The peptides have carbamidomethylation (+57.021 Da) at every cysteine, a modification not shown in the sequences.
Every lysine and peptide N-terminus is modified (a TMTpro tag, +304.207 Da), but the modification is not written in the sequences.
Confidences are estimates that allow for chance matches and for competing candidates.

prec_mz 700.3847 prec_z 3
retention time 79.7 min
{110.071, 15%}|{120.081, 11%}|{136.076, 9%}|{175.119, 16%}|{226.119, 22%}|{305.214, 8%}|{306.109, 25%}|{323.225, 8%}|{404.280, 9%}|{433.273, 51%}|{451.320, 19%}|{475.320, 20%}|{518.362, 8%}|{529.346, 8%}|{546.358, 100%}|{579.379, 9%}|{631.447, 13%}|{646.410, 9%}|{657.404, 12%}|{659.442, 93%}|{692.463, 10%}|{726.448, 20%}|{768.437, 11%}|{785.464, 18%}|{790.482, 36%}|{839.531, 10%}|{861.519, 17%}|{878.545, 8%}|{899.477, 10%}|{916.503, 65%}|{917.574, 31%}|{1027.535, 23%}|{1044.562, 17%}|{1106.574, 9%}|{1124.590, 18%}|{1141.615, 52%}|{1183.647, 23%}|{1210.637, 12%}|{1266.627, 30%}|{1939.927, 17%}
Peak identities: none
Assignment: no confident match
Observed mass: 2098.132 Da

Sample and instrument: Organism(s): Rattus norvegicus. Recorded for this sample: material: hippocampus; time: aged (70 weeks old at start); tmt mix: ethanol gavage and water gavage rats; fraction: 15. The protein sample was treated with trypsin for digestion. Spectra were acquired on Q Exactive HF.